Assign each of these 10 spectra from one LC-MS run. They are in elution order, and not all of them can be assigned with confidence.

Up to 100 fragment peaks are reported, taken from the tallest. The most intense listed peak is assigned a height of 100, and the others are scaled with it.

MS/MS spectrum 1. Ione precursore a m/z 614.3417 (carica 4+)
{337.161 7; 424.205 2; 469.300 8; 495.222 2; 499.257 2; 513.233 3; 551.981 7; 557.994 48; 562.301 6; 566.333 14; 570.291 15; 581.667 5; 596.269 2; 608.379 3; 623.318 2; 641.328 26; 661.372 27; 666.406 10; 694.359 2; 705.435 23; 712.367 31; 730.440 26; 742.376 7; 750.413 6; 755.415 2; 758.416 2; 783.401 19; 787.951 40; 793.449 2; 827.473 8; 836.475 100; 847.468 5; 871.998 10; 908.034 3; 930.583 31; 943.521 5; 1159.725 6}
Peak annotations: 608.38 (y6), 705.44 (y7 +P), 930.58 (y9 +PK), 1159.73 (y11 +TK), 666.41 (y13++ +TA), 730.44 (y15++ +GA), 787.95 (y16++ +D), 836.48 (y17++ +P), 557.99 (y17+++), 872.00 (y18++ +A), 581.67 (y18+++), 499.26 (b5), 570.29 (b6 +A), 641.33 (b7 +A), 712.37 (b8 +A), 783.40 (b9 +A), 827.47 (y17-H2O++), 623.32 (b7-H2O), 694.36 (b8-H2O), 513.23 (internal-PDGATA)
Leading candidate: KDSPAAAAAPDGATATKPKPPPIGPK 0.90

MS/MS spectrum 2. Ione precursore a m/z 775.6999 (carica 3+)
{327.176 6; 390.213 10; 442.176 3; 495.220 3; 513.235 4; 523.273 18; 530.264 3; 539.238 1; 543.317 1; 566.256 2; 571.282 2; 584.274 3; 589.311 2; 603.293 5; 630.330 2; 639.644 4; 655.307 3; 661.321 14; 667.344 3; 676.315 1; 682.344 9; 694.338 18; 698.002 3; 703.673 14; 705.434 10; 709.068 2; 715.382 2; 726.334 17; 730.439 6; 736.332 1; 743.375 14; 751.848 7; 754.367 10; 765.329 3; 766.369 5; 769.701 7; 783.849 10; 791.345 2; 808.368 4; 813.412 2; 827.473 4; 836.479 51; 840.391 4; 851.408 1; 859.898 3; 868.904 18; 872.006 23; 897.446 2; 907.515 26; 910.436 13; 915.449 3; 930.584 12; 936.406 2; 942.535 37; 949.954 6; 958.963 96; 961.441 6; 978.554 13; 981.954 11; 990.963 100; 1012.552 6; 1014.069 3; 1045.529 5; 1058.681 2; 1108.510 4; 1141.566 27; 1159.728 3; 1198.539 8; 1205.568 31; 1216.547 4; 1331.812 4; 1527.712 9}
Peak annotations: 390.21 (y4), 661.32 (y7 +GVD), 1045.53 (y10 +LRD), 523.27 (y10++), 726.33 (y14++), 783.85 (y15++ +N(deam)), 840.39 (y16++ +I), 868.90 (y17++ +G), 990.96 (y19++ +PF), 703.67 (y20+++ +K), 589.31 (b5), 694.34 (y14-CH4SO++), 751.85 (y15-CH4SO++), 859.90 (y17-H2O++), 958.96 (y19-CH4SO++), 981.95 (y19-H2O++), 571.28 (b5-H2O), 1216.55 (b12-CH4SO), 766.37 (b14-H2O++), 754.37 (precursor-CH4SO+++), 769.70 (precursor-H2O+++), 530.26 (internal-PFGIN(deam))
Leading candidate: TDKPFGIN(deam)GSM(ox)DLRDGVDASGR 0.90

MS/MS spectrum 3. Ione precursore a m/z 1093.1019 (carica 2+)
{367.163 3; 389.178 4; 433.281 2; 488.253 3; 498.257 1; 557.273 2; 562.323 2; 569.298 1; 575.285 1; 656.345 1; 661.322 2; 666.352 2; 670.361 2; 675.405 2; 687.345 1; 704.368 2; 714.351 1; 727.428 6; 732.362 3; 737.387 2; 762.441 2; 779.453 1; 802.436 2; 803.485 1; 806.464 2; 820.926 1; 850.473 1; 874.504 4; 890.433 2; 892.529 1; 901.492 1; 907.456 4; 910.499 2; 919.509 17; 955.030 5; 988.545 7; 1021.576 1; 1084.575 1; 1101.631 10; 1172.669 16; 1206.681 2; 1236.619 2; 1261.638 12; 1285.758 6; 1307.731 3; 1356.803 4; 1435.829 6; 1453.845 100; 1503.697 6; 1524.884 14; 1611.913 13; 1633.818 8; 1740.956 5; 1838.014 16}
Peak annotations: 433.28 (y3 +K(cam)TK), 562.32 (y4 +E), 675.41 (y5 +I), 874.50 (y7 +AQ), 988.55 (y8 +N), 1101.63 (y9 +L), 1172.67 (y10 +A), 1285.76 (y11 +L), 1356.80 (y12 +A), 1453.85 (y13 +P), 727.43 (y13++), 1524.88 (y14 +A), 1611.91 (y15 +S), 806.46 (y15++), 1740.96 (y16 +E), 1838.01 (y17 +P), 919.51 (y17++), 955.03 (y18++ +A), 661.32 (b6), 732.36 (b7 +A), 1084.58 (b11), 1435.83 (y13-H2O), 910.50 (y17-H2O++), 714.35 (b7-H2O), 704.37 (a7)
Leading candidate: LYAPESAPALALNAQIEK(cam)TK 0.65; alternatively LYAPESAPALALNAQIEKTK(cam) 0.05

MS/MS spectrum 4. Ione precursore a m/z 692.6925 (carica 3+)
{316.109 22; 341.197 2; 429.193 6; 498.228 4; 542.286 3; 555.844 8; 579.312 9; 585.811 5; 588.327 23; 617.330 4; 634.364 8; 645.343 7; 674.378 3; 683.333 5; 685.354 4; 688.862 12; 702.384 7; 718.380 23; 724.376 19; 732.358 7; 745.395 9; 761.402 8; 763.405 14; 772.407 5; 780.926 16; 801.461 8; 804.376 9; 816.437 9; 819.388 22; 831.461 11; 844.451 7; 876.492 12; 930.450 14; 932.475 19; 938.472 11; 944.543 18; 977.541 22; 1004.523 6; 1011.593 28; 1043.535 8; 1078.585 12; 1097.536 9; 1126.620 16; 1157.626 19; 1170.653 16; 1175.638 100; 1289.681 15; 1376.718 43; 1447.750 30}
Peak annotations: 634.36 (y5), 763.41 (y6 +E), 876.49 (y7 +L), 977.54 (y8 +T), 1078.59 (y9 +T), 1175.64 (y10 +P), 588.33 (y10++), 1289.68 (y11 +N), 645.34 (y11++), 1376.72 (y12 +S), 688.86 (y12++), 1447.75 (y13 +A), 724.38 (y13++), 780.93 (y14++ +L), 816.44 (y15++ +A), 938.47 (y17++ +DE), 617.33 (y5-NH3), 745.40 (y6-H2O), 1157.63 (y10-H2O), 579.31 (y10-H2O++), 772.41 (y14-NH3++), 498.23 (b5-H2O), 542.29 (internal-PTTLE)
Leading candidate: SLDEALASNPTTLEFDKPK 0.99

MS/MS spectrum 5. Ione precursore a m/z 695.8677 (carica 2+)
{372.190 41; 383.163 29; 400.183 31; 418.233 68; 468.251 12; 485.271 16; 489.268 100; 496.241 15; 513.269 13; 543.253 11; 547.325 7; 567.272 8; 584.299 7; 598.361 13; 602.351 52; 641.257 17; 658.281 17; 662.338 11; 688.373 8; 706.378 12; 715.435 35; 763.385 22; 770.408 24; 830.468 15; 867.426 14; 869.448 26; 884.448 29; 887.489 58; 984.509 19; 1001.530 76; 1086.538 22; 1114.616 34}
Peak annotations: 418.23 (y3 +K(cam)DV), 489.27 (y4 +A), 602.35 (y5 +I), 715.44 (y6 +L), 830.47 (y7 +D), 887.49 (y8 +G), 1001.53 (y9 +N), 1114.62 (y10 +L), 984.51 (y9-NH3), 372.19 (b3-H2O), 543.25 (b5-H2O), 658.28 (b6-H2O), 884.45 (b8-H2O), 400.18 (internal-LNGD), 485.27 (internal-IAK(cam)D)
Leading candidate: EFLNGDLIAK(cam)DV 0.65; alternatively EFLNGDLIAKD(cam)V 0.05

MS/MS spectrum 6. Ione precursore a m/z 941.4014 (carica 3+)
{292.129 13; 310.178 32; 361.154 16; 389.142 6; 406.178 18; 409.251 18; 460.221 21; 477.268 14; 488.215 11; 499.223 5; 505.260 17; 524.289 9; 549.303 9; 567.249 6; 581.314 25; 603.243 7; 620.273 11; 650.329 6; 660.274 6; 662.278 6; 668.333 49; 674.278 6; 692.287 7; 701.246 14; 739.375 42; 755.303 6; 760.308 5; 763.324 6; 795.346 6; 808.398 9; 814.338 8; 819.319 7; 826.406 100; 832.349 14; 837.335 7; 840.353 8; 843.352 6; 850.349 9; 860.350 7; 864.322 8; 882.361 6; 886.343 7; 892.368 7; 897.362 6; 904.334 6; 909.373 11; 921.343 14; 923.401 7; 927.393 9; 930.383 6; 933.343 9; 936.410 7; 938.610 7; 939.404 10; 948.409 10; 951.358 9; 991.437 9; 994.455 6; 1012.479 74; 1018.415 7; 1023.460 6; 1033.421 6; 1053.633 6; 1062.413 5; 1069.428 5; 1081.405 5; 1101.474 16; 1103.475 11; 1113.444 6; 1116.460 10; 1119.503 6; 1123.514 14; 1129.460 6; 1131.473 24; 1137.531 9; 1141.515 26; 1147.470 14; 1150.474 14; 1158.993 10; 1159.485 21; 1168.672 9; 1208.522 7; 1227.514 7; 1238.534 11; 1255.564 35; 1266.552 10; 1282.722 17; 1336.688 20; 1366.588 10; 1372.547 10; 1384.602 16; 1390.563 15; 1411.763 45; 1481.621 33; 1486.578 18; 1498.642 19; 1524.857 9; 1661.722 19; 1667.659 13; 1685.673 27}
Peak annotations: no ion series assigned
Leading candidate: unknown

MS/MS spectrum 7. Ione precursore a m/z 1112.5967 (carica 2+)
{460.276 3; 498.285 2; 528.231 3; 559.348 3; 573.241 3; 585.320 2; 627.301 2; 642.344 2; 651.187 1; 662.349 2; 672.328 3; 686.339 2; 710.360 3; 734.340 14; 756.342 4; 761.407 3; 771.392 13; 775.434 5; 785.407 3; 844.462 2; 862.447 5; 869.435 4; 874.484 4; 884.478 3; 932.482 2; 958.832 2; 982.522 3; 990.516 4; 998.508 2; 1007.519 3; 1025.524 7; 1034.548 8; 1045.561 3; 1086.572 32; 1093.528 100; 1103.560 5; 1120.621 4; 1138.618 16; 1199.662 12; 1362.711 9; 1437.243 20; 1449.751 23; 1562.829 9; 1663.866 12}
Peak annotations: 460.28 (y4), 559.35 (y5 +V), 761.41 (y7 +SD), 874.48 (y8 +L), 1086.57 (y10 +PD), 1199.66 (y11 +L), 1362.71 (y12 +Y), 1449.75 (y13 +S), 1562.83 (y14 +L), 1663.87 (y15 +T), 1034.55 (y18++ +KFE), 662.35 (b5), 775.43 (b6 +L), 1025.52 (b8 +SY), 1138.62 (b9 +L), 844.46 (b7-H2O), 1007.52 (b8-H2O), 1120.62 (b9-H2O), 528.23 (internal-PDLSD), 627.30 (internal-PDLSDV)
Leading candidate: (fo)-KKFETLSYLPDLSDVELAK 0.65; alternatively K(fo)KFETLSYLPDLSDVELAK 0.20

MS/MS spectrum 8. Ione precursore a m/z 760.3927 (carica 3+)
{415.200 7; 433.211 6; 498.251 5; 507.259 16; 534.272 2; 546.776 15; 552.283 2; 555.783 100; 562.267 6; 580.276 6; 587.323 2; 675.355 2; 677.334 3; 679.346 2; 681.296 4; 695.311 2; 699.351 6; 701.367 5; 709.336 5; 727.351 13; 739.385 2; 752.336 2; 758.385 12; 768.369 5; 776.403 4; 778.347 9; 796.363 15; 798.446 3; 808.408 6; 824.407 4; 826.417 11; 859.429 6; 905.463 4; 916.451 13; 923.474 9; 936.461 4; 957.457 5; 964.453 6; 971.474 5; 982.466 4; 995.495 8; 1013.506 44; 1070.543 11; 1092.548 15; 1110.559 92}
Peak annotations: 587.32 (y7), 701.37 (y9 +GG), 758.39 (y10 +G), 859.43 (y11 +T), 916.45 (y12 +G), 1013.51 (y13 +P), 507.26 (y13++), 1110.56 (y14 +P), 555.78 (y14++), 675.36 (b6), 776.40 (b7 +T), 923.47 (b8 +F), 1070.54 (b9 +F), 995.50 (y13-H2O), 498.25 (y13-H2O++), 1092.55 (y14-H2O), 546.78 (y14-H2O++), 905.46 (b8-H2O), 433.21 (internal-PYAT), 580.28 (internal-PYATF), 727.35 (internal-PYATFF)
Leading candidate: MLVPYATFFVPPGTGGGGGGTPAK 0.90

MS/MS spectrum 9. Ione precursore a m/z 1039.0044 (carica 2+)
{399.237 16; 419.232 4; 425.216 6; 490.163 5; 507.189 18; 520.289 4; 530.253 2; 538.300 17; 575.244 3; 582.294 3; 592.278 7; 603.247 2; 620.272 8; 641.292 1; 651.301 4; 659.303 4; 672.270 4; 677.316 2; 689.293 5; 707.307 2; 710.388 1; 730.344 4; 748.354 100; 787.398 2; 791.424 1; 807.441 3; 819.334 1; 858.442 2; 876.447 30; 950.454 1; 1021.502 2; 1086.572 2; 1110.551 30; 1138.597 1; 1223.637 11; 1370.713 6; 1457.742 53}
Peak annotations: 651.30 (y6), 748.35 (y7 +P), 876.45 (y8 +K), 1110.55 (y10 +AY), 1223.64 (y11 +I), 1370.71 (y12 +F), 1457.74 (y13 +S), 507.19 (b4), 620.27 (b5 +I), 707.31 (b6 +S), 730.34 (y7-H2O), 858.44 (y8-H2O), 1021.50 (y9-H2O), 490.16 (b4-NH3), 603.25 (b5-NH3), 689.29 (b6-H2O), 592.28 (a5), 419.23 (internal-SFIA), 659.30 (internal-PPSFTE)
Leading candidate: QVQC(triox)ISFIAYKPPSFTEA 0.35

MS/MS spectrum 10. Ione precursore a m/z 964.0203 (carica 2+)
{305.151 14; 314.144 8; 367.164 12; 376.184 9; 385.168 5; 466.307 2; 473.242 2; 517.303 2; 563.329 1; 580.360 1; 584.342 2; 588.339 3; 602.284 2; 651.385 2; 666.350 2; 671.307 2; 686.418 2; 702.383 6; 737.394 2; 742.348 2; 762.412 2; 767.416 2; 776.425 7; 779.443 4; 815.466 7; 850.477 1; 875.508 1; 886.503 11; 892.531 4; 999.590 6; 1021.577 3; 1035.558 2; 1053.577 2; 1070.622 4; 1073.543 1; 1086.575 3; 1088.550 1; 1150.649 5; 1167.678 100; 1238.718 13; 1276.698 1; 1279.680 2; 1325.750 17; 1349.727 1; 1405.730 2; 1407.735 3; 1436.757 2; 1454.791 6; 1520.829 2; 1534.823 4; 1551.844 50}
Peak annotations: 517.30 (y4), 588.34 (y5 +A), 702.38 (y6 +N), 815.47 (y7 +L), 886.50 (y8 +A), 999.59 (y9 +L), 1070.62 (y10 +A), 1167.68 (y11 +P), 584.34 (y11++), 1238.72 (y12 +A), 1325.75 (y13 +S), 1454.79 (y14 +E), 1551.84 (y15 +P), 776.43 (y15++), 305.15 (b2 +(fo)-LY), 376.18 (b3 +A), 473.24 (b4 +P), 602.28 (b5 +E), 1150.65 (y11-NH3), 1534.82 (y15-NH3), 767.42 (y15-H2O++), 671.31 (b6-H2O), 742.35 (b7-H2O), 466.31 (internal-PALAL)
Leading candidate: (fo)-LYAPESAPALALNAQIEK 0.85

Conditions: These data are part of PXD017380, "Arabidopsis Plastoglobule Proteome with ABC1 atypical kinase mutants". Derived from Arabidopsis thaliana. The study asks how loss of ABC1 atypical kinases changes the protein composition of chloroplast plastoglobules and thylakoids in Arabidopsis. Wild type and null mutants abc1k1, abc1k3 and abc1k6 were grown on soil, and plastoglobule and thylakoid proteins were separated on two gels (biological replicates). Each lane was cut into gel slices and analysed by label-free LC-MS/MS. Conditions of this sample: strain: Col-0; time: 2.5 weeks growth; medium: soil, 16 hour photoperiod. The sample was digested using trypsin. Spectrometer: Q Exactive.